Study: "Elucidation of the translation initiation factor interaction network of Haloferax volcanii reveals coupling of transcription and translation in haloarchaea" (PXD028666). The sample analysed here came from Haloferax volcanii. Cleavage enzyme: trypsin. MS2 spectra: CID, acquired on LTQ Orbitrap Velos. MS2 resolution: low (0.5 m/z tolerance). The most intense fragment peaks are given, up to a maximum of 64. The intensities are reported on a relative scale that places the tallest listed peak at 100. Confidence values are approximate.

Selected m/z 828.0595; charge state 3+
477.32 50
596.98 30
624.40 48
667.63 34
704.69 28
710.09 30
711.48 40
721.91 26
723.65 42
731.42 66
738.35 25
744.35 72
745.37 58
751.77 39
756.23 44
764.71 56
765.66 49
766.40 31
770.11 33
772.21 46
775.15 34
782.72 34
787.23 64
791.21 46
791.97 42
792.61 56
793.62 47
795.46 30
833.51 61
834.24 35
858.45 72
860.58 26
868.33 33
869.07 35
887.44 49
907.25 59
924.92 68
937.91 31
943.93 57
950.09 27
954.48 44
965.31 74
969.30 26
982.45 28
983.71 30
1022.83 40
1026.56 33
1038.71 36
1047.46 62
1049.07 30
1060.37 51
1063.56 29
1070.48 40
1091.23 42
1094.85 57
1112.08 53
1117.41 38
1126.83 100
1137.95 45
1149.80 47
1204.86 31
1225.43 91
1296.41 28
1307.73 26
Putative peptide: HAVFVLGNALATAM[Oxidation]SDDEFSSAGR
How sure: 0.90
Intensity explained: 13%
Bond coverage: 7 of 23
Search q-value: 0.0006
Protein match: Metal-binding protein (FQA18_15175, A0A558G7V1)
Residues: 53-76
Protein's organism: Haloferax volcanii
Observed mass: 2481.157 Da
Matched peaks:
477.32 50 y5
596.98 30 ?
624.40 48 y6
667.63 34 ?
704.69 28 ?
710.09 30 ?
711.48 40 ?
721.91 26 y14-H2O^2
723.65 42 ?
731.42 66 ?
738.35 25 ?
744.35 72 ?
745.37 58 ?
751.77 39 ?
756.23 44 ?
764.71 56 ?
765.66 49 ?
766.40 31 ?
770.11 33 ?
772.21 46 ?
775.15 34 ?
782.72 34 ?
787.23 64 y15^2
791.21 46 ?
791.97 42 ?
792.61 56 ?
793.62 47 ?
795.46 30 ?
833.51 61 ?
834.24 35 ?
858.45 72 ?
860.58 26 ?
868.33 33 y8
869.07 35 ?
887.44 49 ?
907.25 59 ?
924.92 68 ?
937.91 31 ?
943.93 57 ?
950.09 27 ?
954.48 44 ?
965.31 74 ?
969.30 26 ?
982.45 28 ?
983.71 30 ?
1022.83 40 ?
1026.56 33 ?
1038.71 36 ?
1047.46 62 b20^2
1049.07 30 ?
1060.37 51 ?
1063.56 29 ?
1070.48 40 y10
1091.23 42 ?
1094.85 57 ?
1112.08 53 ?
1117.41 38 ?
1126.83 100 ?
1137.95 45 y22^2
1149.80 47 ?
1204.86 31 ?
1225.43 91 ?
1296.41 28 ?
1307.73 26 ?